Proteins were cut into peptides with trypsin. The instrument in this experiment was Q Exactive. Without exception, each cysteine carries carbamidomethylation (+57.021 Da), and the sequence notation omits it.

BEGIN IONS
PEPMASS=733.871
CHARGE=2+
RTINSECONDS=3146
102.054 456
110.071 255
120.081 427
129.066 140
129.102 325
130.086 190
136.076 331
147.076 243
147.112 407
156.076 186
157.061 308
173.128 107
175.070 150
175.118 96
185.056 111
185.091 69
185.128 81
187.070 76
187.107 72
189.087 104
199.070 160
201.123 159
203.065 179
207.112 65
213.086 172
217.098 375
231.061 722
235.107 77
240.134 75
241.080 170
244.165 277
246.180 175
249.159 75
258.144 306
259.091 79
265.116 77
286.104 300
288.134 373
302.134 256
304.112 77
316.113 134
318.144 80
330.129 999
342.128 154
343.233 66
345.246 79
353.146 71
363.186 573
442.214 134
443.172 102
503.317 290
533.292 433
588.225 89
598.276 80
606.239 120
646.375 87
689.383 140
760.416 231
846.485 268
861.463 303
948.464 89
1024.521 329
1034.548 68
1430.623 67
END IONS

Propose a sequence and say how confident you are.
* DDVLYTAADGTVVK, probability 99%

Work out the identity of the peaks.
* 129.102 = y1-H2O
* 130.086 = y1-NH3
* 136.076 = imm(Y)
* 147.112 = y1
* 203.065 = a2
* 231.061 = b2
* 240.134 = int GTV-H2O
* 246.180 = y2
* 258.144 = int GTV
* 302.134 = a3
* 330.129 = b3
* 345.246 = y3
* 503.317 = y5
* 689.383 = y7
* 760.416 = y8
* 861.463 = y9
* 1024.521 = y10
Likely also present: SSEEGMISIGISEK, 2+, precursor 733.85. Ions: b2 175.070, b3 304.112, y3 363.186, y5 533.292, y6 646.375, y8 846.485, y10 1034.548